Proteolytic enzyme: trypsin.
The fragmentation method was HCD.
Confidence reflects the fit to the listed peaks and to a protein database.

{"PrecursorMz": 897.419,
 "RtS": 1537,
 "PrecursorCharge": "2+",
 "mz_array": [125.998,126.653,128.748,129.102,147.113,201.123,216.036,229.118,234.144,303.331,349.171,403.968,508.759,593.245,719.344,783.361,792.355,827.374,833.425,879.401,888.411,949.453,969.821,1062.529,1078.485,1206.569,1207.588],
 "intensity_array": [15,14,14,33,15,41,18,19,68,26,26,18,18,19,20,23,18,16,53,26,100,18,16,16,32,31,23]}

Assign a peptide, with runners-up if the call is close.
EVETEKEEVKEDDSK (secure)

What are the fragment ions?
888.411 precursor-H2O++; 234.144 y2; 201.123 a2; 129.102 y1-H2O; 1078.485 y9; 1206.569 y10; 349.171 y3; 783.361 y13++; 229.118 b2; 593.245 y5; 949.453 y8; 827.374 b7-H2O; 147.113 y1

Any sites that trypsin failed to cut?
2, on the C-terminal side of K6 and K10.

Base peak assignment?
m/z 888.411, ion precursor-H2O++, the whole peptide after loss of water.

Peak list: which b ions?
b2.